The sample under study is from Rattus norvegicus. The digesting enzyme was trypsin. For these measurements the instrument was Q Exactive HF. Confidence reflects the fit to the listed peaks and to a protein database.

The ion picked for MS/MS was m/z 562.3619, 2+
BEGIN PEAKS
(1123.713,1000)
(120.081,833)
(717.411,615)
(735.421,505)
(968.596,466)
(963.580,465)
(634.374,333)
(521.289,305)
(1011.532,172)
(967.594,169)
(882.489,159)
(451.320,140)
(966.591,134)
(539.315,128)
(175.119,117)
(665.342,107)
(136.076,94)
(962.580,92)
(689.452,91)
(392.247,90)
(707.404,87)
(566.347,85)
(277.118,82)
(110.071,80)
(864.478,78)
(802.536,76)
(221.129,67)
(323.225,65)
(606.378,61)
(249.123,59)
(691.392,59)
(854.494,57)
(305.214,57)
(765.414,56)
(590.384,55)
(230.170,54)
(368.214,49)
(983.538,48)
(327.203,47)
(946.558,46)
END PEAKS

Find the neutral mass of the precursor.
The m/z less the proton mass (1.00728), all multiplied by 2, is 1122.709 Da.

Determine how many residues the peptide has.
7 residues long.

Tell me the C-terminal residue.
Arginine [R].

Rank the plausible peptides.
[TMTpro]-AITVLFR
Probability: 0.95

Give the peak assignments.
Imm-F at 120.081, y1 at 175.119, cleaved tag at 305.214, b3 at 590.384, b4 at 689.452, b5 at 802.536, p at 1123.713

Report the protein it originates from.
Sodium leak channel NALCN (Nalcn, Q6Q760), residues 1378 to 1384.

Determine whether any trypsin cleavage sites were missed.
It has none.

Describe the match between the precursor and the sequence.
Calculation gives m/z 562.3616, hence an error of +0.6 ppm.

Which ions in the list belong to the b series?
b3, b4 and b5.